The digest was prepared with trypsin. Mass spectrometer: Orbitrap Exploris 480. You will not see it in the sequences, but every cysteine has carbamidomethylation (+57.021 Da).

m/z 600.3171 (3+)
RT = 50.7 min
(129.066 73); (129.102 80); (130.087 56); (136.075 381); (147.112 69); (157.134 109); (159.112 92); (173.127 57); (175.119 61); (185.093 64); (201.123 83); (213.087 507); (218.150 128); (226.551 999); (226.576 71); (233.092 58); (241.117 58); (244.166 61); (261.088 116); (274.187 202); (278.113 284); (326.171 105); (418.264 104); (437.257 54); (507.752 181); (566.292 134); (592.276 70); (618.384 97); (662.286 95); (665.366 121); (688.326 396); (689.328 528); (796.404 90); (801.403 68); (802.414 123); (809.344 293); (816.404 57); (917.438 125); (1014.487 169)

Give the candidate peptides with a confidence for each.
SVLHEVMEQQTVSIAK, secure, 99%

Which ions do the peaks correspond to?
- 566.292: b5
- 218.150: y2
- 665.366: b6
- 418.264: y4
- 618.384: y6
- 159.112: a2
- 796.404: b7
- 201.123: y2-17
- 129.102: y1-18
- 147.112: y1
- 130.087: y1-17
- 437.257: b4